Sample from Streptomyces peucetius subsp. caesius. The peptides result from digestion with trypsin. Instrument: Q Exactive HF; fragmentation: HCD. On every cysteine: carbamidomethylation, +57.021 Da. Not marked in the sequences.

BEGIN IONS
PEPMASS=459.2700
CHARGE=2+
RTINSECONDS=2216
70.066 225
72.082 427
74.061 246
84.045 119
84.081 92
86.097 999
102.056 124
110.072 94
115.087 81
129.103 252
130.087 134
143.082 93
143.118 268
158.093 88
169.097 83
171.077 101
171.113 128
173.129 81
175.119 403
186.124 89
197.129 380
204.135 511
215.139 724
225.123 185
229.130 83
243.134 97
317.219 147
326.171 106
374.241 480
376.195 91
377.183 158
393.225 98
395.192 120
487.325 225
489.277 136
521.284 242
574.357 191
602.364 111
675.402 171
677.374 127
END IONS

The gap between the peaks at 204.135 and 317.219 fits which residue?
A difference of 113.084 is observed; it matches leucine or isoleucine (L/I), residue mass 113.084.

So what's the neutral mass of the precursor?
First m/z − 1.00728, then × 2: 916.525 Da.

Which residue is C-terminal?
K (lysine).

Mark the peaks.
{"72.082": "V immonium", "74.061": "a(1)", "84.045": "E-H2O immonium", "84.081": "K-NH3 immonium", "86.097": "L/I immonium", "102.056": "E immonium", "129.103": "y(1)-H2O", "130.087": "y(1)-NH3", "143.118": "internal-LG-CO", "171.113": "internal-LG", "186.124": "y(2)-H2O", "197.129": "b(2)-H2O", "204.135": "y(2)", "215.139": "b(2)", "225.123": "internal-IE-H2O", "243.134": "internal-IE", "317.219": "y(3)", "326.171": "b(3)-H2O", "574.357": "y(6)"}

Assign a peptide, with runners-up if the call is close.
TIEGVTLGK, highly likely

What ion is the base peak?
At m/z 86.097: L/I immonium, corresponding to the immonium ion of leucine or isoleucine.